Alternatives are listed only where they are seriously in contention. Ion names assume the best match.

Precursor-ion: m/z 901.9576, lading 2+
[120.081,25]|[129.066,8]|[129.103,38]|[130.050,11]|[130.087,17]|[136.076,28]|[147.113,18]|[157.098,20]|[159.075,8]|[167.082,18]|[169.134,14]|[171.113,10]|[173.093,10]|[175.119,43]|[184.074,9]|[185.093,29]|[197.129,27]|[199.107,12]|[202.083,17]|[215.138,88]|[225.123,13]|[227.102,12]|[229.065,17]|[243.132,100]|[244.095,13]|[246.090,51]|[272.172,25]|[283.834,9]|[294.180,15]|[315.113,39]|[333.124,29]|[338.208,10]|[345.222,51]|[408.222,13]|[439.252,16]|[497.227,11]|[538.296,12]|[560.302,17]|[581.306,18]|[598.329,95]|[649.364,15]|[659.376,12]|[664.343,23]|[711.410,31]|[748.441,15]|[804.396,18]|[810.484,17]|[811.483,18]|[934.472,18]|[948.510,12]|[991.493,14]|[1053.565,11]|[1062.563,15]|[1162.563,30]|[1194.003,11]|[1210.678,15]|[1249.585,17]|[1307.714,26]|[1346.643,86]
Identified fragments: y(1) at 175.119 | y(3) at 345.222 | y(6) at 664.343 | y(10) at 934.472 | y(11) at 991.493 | y(14) at 1162.563 | y(15) at 1249.585 | y(16) at 1346.643 | b(2) at 243.132 | b(2)-18 at 225.123 | b(3)-18 at 338.208 | b(4)-18 at 439.252 | a(2) at 215.138 | internal-SGG at 202.083 | imm(F) at 120.081
Possible peptides:
1) ELLTPSGGGGGGGVGFDVAR, probability 0.90
Modified residues: none; Formula: C77H123N23O27; Theoretical neutral mass: 1801.8959 Da; Mass error: +2.6 ppm; Bond coverage: 9 of 19; Precursor neutral mass: 1801.901 Da

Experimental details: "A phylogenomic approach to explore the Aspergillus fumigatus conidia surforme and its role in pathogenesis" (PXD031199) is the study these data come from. The sample: material: conidial surface peptides (trypsin shaving); medium: potato dextrose agar. Proteins were digested with trypsin. The instrument used was Q Exactive HF.